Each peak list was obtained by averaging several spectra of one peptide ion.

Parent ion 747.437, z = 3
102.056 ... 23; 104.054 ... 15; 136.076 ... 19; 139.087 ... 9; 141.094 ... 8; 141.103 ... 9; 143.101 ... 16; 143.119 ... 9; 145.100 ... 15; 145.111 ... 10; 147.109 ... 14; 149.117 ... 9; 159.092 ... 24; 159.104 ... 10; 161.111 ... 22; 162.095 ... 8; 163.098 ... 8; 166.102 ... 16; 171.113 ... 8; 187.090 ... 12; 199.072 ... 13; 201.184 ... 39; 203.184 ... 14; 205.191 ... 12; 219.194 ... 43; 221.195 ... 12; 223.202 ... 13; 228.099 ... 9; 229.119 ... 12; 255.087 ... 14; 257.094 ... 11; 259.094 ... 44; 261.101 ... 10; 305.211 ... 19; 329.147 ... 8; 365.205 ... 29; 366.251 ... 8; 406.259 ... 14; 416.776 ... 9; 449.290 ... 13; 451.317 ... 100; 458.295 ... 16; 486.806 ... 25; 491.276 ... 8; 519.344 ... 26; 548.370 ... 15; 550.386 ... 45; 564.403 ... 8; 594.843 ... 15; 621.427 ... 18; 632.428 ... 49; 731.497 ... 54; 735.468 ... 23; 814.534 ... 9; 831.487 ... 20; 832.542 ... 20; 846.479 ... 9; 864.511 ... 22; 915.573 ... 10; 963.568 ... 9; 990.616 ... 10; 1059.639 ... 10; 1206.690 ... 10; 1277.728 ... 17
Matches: {"[iTRAQ8plex]-TLLVTTGSEAVENAVK[iTRAQ8plex]": "99%"}
Formula: C84[13C]14H170N24[15N]2O32 | Theoretical neutral mass: 2239.2885 Da | Intensity explained: 42% | Backbone bonds with an ion: 13 of 15 | From protein: 4-aminobutyrate aminotransferase GabT (gabT, P22256) | Protein's organism: Escherichia coli
What each peak is:
451.317 y1
731.497 b4
632.428 b3
550.386 y2
519.344 b2
102.056 immonium E
735.468 y4
864.511 y5
832.542 b5
305.211 cleaved tag
621.427 y3
1277.728 b10
406.259 b1
915.573 b6-H2O
1059.639 b8-H2O
1206.690 b9
990.616 b7
963.568 y6
814.534 b5-H2O

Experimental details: Source species: Escherichia coli. Ion dissociation was performed by HCD.